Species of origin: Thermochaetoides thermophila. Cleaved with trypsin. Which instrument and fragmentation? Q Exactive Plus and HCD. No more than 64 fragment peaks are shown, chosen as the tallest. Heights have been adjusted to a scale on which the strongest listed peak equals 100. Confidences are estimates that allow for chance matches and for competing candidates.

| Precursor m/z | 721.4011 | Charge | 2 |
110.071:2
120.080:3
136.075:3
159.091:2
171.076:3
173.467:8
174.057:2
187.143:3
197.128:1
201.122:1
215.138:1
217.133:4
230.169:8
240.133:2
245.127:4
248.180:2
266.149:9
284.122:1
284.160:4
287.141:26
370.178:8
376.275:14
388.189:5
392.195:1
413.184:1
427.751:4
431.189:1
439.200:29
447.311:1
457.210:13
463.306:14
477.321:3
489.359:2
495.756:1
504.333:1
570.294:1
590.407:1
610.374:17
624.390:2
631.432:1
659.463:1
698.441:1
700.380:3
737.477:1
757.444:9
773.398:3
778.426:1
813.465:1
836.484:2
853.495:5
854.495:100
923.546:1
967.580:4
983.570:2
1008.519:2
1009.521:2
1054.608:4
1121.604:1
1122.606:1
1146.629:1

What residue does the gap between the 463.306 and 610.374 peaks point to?
The residue matching the gap of 147.068 is phenylalanine (F), residue mass 147.068.

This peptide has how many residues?
10 residues.

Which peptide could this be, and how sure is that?
[Acetyl]-MLTSLPFFSK[TMT6plex]
Est. probability: 99%

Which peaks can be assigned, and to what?
F immonium 120.080
b1 174.057
LT-CO internal 187.143
LT-H2O internal 197.128
SL internal 201.122
LT internal 215.138
PF-CO internal 217.133
tag ion 230.169
PF internal 245.127
b2 287.141
b3-H2O 370.178
y1 376.275
b3 388.189
PFF internal 392.195
y5++ 427.751
b4-H2O 457.210
y2 463.306
b5-H2O 570.294
y3 610.374
y4 757.444
y5-H2O 836.484
y5 854.495
y6 967.580
y7 1054.608